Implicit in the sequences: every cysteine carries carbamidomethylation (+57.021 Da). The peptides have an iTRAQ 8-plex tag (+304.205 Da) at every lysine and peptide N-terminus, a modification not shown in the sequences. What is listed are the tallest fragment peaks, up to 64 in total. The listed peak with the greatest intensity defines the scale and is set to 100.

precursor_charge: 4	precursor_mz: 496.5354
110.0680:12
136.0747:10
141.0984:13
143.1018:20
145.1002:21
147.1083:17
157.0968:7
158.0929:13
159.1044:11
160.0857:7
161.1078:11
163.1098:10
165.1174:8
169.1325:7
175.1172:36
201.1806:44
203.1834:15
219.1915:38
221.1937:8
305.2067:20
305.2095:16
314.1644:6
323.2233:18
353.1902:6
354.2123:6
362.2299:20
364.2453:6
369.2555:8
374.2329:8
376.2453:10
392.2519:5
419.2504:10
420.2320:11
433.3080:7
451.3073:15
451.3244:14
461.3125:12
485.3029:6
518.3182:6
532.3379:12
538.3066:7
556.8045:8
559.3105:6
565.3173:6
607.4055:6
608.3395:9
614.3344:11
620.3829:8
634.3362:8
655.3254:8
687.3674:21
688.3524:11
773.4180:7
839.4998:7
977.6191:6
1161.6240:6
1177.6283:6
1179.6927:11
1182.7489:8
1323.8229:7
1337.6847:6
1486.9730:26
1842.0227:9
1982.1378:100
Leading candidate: DREVAMSSKPVR [very high]
Modifications: only the fixed ones | Mass error: -3.4 ppm | Bond coverage: 6 of 11 | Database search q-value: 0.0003 | Measured neutral mass: 1982.112 Da
Fragment assignments:
158.0929,y1-NH3+
175.1172,y1+
305.2095,whole tag
353.1902,b3++
354.2123,y3-NH3+
392.2519,a1+
420.2320,b1+
538.3066,b9+++
559.3105,b2-NH3+
687.3674,b3-H2O+
688.3524,b3-NH3+
977.6191,y6+
1179.6927,y8+

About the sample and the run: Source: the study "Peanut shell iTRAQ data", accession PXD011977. Source organism: Arachis hypogaea. Conditions of this sample: run type: fraction series; material: shell; extract: high-pH reversed-phase peptide fraction; itraq channels: mixed treatment conditions. The digest was prepared with trypsin. Instrument for these spectra: TripleTOF 5600.